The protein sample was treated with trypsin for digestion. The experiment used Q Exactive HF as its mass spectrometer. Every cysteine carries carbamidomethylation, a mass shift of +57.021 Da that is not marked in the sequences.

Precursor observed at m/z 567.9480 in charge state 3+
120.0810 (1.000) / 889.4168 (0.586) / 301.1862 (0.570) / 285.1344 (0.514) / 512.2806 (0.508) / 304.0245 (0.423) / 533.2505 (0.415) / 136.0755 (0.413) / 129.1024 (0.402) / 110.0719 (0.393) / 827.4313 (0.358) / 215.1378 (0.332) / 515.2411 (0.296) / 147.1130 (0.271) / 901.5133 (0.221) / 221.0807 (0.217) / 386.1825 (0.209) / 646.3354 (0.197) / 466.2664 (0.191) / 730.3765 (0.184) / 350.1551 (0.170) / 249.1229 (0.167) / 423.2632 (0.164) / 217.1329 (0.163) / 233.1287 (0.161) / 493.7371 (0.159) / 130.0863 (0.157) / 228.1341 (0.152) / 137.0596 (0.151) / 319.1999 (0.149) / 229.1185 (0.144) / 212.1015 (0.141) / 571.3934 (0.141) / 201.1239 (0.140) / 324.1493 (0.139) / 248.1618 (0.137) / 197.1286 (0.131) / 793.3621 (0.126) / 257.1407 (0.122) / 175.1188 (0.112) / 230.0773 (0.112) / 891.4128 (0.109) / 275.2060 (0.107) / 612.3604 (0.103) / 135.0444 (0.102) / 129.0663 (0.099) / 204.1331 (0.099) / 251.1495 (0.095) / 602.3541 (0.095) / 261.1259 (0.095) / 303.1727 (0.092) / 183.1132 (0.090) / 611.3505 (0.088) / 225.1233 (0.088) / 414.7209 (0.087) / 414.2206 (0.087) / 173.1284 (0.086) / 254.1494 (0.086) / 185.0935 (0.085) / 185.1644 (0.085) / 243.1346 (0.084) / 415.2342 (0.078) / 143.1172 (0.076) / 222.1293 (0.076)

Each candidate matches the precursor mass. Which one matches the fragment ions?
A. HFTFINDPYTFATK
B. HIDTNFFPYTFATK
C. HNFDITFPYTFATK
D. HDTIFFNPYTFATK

A; HFTFINDPYTFATK.

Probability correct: 99%
Ions assigned:
ion	m/z
H immonium	110.0719
F immonium	120.0810
y1-18	129.1024
y1-17	130.0863
Y immonium	136.0755
y1	147.1130
y4-17^2	225.1233
int IN	228.1341
int ND	230.0773
int PY-28	233.1287
y2	248.1618
int FT	249.1229
a2	257.1407
int PY	261.1259
b2	285.1344
y3-18	301.1862
y3	319.1999
b3	386.1825
y7^2	414.2206
y7^2 13C	414.7209
y4	466.2664
b4-18	515.2411
b4	533.2505
b5	646.3354
y6	730.3765
y7	827.4313